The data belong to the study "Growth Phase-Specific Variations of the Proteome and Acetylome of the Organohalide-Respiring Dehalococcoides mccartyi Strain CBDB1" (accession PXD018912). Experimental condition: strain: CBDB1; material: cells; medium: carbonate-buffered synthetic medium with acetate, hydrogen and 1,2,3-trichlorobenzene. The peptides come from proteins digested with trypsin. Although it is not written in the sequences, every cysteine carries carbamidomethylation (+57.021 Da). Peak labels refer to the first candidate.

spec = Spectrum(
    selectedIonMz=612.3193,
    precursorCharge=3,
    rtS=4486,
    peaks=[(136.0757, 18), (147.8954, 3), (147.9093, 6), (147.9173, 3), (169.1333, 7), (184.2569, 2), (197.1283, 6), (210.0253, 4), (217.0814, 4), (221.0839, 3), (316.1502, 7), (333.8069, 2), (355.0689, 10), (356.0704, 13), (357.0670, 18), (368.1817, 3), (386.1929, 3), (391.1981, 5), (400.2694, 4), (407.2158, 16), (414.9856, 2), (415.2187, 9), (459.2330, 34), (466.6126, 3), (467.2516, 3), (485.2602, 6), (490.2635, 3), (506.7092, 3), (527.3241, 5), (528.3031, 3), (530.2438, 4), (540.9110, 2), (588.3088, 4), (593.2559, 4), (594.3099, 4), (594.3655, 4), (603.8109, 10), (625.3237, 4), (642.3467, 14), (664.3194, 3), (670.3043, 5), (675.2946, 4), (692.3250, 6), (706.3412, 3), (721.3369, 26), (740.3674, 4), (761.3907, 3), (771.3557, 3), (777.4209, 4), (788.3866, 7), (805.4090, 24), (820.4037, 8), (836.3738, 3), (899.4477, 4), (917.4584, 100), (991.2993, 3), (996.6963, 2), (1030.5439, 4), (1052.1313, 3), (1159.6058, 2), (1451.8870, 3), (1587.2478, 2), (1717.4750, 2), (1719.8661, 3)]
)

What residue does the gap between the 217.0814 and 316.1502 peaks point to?
That is a gap of 99.0688, so it matches valine (V) (residue mass 99.0684).

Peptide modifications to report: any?
No reportable modification.

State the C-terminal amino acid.
Residue: lysine (K).

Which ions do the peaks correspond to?
136.0757 is Y immonium, 169.1333 is internal-PV-CO, 197.1283 is internal-PV, 217.0814 is b2, 316.1502 is b3, 391.1981 is internal-INY, 415.2187 is b4, 459.2330 is y9++, 490.2635 is internal-VINY, 528.3031 is b5, 625.3237 is b6-NH3, 642.3467 is b6, 664.3194 is y6, 721.3369 is y7, 788.3866 is b7-NH3, 805.4090 is b7, 820.4037 is y8, 899.4477 is y9-H2O, 917.4584 is y9, 1030.5439 is y10

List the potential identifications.
TDVVINYLPVGSEEATK, 0.99